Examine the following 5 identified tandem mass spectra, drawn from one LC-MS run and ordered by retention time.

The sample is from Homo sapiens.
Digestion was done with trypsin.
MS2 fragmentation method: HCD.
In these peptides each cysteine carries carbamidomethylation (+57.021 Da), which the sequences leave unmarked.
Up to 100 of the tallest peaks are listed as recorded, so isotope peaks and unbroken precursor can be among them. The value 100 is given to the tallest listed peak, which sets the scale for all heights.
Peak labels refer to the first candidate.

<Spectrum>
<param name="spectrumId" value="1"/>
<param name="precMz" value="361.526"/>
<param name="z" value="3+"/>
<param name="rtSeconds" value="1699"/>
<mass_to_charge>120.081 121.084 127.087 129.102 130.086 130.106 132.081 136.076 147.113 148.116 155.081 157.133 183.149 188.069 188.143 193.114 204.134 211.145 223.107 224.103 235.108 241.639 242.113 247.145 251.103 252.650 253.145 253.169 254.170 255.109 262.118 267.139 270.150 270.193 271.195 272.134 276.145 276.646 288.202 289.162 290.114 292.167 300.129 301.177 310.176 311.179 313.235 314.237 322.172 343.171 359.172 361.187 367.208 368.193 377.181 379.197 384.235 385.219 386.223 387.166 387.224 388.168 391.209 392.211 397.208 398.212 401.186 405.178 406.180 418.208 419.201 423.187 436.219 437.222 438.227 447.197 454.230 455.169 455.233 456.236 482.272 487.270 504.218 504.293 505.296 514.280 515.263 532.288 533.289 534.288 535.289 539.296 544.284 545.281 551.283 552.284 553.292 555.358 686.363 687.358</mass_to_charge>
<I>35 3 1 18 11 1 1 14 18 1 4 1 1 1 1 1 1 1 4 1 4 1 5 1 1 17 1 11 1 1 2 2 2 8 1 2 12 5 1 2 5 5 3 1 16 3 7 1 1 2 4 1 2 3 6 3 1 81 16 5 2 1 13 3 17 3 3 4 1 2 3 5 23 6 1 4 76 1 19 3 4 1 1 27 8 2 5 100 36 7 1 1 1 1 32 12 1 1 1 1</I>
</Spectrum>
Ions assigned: y1 147.113 | y2 310.176 | y3 397.208 | y4 454.230 | y5 551.283 | y5++ 276.145 | b2 270.193 | b3 385.219 | b3++ 193.114 | b4 532.288 | b6 686.363 | y1-H2O 129.102 | y1-NH3 130.086 | y2-H2O 292.167 | y3-H2O 379.197 | y4-H2O 436.219 | y5-H2O++ 267.139 | b2-NH3 253.169 | b2-NH3++ 127.087 | b3-H2O 367.208 | b3-NH3 368.193 | b4-H2O 514.280 | b4-NH3 515.263 | a4 504.293 | internal-PG 155.081 | internal-SY-CO 223.107 | internal-PGS-H2O 224.103 | internal-PGS 242.113 | internal-SY 251.103 | internal-RD 272.134 | internal-PGSY 405.178 | internal-RDF 419.201 | imm(F) 120.081 | imm(Y) 136.076 | imm(F) M+1 121.084 | y1-H2O M+1 130.106 | y1 M+1 148.116 | b2-NH3 M+1 254.170 | b2 M+1 271.195 | y5++ M+1 276.646 | y2 M+1 311.179 | b3 M+1 386.223 | b3 M+2 387.224 | y3 M+1 398.212 | internal-PGSY M+1 406.180 | y4-H2O M+1 437.222 | y4-H2O M+2 438.227 | y4 M+1 455.233 | y4 M+2 456.236 | a4 M+1 505.296 | b4 M+1 533.289 | b4 M+2 534.288 | b4 M+3 535.289 | y5 M+1 552.284 | y5 M+2 553.292
Shortlist:
1. LRDFPGSYK: very strong, 99%
Chemical formula: C50H75N13O14 | Residues whose order the peaks leave open: L1-R2

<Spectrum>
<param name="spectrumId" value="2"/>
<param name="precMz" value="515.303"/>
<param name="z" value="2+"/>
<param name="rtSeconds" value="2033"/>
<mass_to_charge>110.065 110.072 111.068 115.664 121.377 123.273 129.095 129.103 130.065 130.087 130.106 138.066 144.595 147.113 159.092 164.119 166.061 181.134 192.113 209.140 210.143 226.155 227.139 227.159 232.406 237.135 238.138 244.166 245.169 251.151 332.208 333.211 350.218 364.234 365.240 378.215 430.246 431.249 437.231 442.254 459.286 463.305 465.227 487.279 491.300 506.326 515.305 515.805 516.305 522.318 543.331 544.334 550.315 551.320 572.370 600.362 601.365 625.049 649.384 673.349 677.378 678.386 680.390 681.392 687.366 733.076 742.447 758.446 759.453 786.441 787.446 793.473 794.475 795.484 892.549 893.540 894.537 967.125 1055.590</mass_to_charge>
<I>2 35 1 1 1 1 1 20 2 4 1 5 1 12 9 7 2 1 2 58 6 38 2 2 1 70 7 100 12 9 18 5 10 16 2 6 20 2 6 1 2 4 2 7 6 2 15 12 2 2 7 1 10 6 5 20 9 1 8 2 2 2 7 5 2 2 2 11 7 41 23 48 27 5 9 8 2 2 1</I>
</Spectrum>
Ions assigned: y1 147.113 | y2 244.166 | y3 430.246 | y4 543.331 | y5 680.390 | y6 793.473 | y7 892.549 | b2 237.135 | b3 350.218 | b4 487.279 | b5 600.362 | b6 786.441 | b7++ 442.254 | y1-H2O 129.103 | y1-NH3 130.087 | y2-H2O 226.155 | y2-NH3 227.139 | b3-H2O 332.208 | a2 209.140 | a4 459.286 | a5 572.370 | a6 758.446 | prec++ 515.305 | internal-LH 251.151 | internal-LHL 364.234 | internal-HLW 437.231 | internal-VLHL 463.305 | internal-LHLW 550.315 | imm(H) 110.072 | imm(W) 159.092 | y1-H2O M+1 130.106 | a2 M+1 210.143 | y2-H2O M+1 227.159 | b2 M+1 238.138 | y2 M+1 245.169 | b3-H2O M+1 333.211 | internal-LHL M+1 365.240 | y3 M+1 431.249 | prec++ M+1 515.805 | prec++ M+2 516.305 | y4 M+1 544.334 | internal-LHLW M+1 551.320 | b5 M+1 601.365 | y5 M+1 681.392 | a6 M+1 759.453 | b6 M+1 787.446 | y6 M+1 794.475 | y6 M+2 795.484
Shortlist:
1. HVLHLWPK: very strong, 99%
Chemical formula: C51H76N14O9 | Residues whose order the peaks leave open: none

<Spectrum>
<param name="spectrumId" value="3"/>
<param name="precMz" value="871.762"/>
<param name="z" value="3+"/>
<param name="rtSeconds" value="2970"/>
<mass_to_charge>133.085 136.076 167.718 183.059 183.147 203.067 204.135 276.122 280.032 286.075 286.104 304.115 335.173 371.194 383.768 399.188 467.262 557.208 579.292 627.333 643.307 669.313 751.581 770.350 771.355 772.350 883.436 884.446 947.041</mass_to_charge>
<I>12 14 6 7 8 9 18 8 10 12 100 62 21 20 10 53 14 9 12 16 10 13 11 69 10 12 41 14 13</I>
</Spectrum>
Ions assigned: y2 204.135 | y3 335.173 | y7 770.350 | y8 883.436 | b2 203.067 | b3 304.115 | b6 627.333 | b3-H2O 286.104 | b4-H2O 399.188 | a3 276.122 | internal-PNGVV 467.262 | imm(Y) 136.076 | y7 M+1 771.355 | y8 M+1 884.446
Shortlist:
1. SDTIPIPNGVVTNNSGYITNGYMGK picked at isotope +1: strong, 90%
Chemical formula: C113H178N30O39S | Residues whose order the peaks leave open: S1-D2, I4-I6, P7-Y17, T19-Y22, G24-K25

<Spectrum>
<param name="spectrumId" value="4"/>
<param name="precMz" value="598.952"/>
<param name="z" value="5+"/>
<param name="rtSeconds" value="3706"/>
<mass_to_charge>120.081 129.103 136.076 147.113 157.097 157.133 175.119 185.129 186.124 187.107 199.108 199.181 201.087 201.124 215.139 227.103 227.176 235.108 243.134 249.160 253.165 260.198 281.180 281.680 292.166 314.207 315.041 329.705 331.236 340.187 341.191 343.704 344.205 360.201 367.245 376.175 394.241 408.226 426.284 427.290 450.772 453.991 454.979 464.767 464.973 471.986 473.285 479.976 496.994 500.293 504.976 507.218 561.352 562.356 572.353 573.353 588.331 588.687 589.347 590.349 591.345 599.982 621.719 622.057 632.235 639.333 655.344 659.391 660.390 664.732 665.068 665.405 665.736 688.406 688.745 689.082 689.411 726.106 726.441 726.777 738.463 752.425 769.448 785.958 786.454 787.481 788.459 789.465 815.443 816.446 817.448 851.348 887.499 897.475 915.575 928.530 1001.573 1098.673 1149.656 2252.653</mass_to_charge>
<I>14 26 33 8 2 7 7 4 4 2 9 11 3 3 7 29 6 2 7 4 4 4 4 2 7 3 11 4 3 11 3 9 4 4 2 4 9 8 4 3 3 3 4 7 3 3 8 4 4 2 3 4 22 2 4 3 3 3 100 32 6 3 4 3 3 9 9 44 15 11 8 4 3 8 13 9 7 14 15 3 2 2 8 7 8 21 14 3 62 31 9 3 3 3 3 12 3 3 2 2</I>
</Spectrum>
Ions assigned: y1 175.119 | y3 360.201 | y4 473.285 | y5 572.353 | y6 659.391 | y7 787.481 | y7++ 394.241 | y8 915.575 | y16+++ 621.719 | y17+++ 664.732 | y18+++ 688.406 | y19+++ 726.106 | b4 426.284 | b5 589.347 | b6++ 343.704 | b7 815.443 | b7++ 408.226 | b8 928.530 | b8++ 464.767 | b2-NH3 253.165 | a5 561.352 | internal-VG-CO 129.103 | internal-VG 157.097 | internal-LA-CO 157.133 | internal-LA 185.129 | internal-SV 187.107 | internal-PE-CO 199.108 | internal-AE 201.087 | internal-EL-CO 215.139 | internal-PE 227.103 | internal-EL 243.134 | internal-YK 292.166 | internal-PEL 340.187 | internal-PELAEV 639.333 | imm(F) 120.081 | imm(Y) 136.076 | internal-PEL M+1 341.191 | b6++ M+1 344.205 | a5 M+1 562.356 | y5 M+1 573.353 | b5 M+1 590.349 | y16+++ M+1 622.057 | y6 M+1 660.390 | y17+++ M+1 665.068 | y17+++ M+2 665.405 | y17+++ M+3 665.736 | y18+++ M+1 688.745 | y18+++ M+2 689.082 | y18+++ M+3 689.411 | y19+++ M+1 726.441 | y19+++ M+2 726.777 | b7 M+1 816.446 | b7 M+2 817.448
Shortlist:
1. IRVGYPELAEVLGRFVIYKKSVLNAR: very strong, 99%
Chemical formula: C139H228N38O35 | Residues whose order the peaks leave open: I1-G4, V11-Y18, N24-A25

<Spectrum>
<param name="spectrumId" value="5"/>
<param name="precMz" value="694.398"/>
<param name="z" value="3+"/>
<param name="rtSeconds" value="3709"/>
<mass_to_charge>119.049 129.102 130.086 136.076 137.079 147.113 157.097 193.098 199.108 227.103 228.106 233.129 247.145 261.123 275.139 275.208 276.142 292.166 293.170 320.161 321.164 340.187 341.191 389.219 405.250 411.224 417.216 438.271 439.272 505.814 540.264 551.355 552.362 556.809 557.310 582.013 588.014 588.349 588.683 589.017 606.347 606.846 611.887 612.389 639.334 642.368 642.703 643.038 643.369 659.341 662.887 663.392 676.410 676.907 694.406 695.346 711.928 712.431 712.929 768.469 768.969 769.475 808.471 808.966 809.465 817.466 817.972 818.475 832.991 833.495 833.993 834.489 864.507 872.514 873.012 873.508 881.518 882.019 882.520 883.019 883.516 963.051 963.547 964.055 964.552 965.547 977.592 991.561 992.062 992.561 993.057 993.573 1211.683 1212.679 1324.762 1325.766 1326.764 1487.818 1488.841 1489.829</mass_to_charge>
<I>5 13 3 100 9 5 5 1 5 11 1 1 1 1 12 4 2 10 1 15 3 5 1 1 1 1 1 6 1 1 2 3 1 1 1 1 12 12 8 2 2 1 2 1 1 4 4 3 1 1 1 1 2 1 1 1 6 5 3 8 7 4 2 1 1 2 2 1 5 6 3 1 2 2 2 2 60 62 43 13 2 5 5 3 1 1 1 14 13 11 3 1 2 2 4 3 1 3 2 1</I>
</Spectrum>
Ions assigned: y1 147.113 | y2 275.208 | y3 438.271 | y4 551.355 | y8++ 505.814 | y10++ 611.887 | y11++ 676.410 | y12++ 711.928 | y13++ 768.469 | y14++ 832.991 | y15++ 881.518 | y15+++ 588.014 | y16++ 963.051 | y16+++ 642.368 | y17++ 991.561 | b2 157.097 | b3 320.161 | b4 417.216 | b6 659.341 | y1-NH3 130.086 | y15-H2O++ 872.514 | y15-NH3++ 873.012 | a2 129.102 | a3 292.166 | a4 389.219 | internal-PE-CO 199.108 | internal-PE 227.103 | internal-YP-CO 233.129 | internal-FV 247.145 | internal-YP 261.123 | internal-PEL 340.187 | internal-IYK 405.250 | internal-PELA 411.224 | internal-PELAE 540.264 | internal-PELAEV 639.334 | imm(Y) 136.076 | imm(Y) M+1 137.079 | internal-PE M+1 228.106 | a3 M+1 293.170 | b3 M+1 321.164 | internal-PEL M+1 341.191 | y3 M+1 439.272 | y4 M+1 552.362 | y15+++ M+1 588.349 | y15+++ M+2 588.683 | y15+++ M+3 589.017 | y10++ M+1 612.389 | y16+++ M+1 642.703 | y16+++ M+2 643.038 | y16+++ M+3 643.369 | y11++ M+1 676.907 | y12++ M+1 712.431 | y12++ M+2 712.929 | y13++ M+1 768.969 | y13++ M+2 769.475 | y14++ M+1 833.495 | y14++ M+2 833.993 | y14++ M+3 834.489 | y15-NH3++ M+1 873.508 | y15++ M+1 882.019 | y15++ M+2 882.520 | y15++ M+3 883.019 | y16++ M+1 963.547 | y16++ M+2 964.055 | y16++ M+3 964.552 | y17++ M+1 992.062 | y17++ M+2 992.561 | y17++ M+3 993.057
Shortlist:
1. VGYPELAEVLGRFVIYKK: very strong, 99%
Chemical formula: C100H157N23O25 | Residues whose order the peaks leave open: V9-L10, G11-V14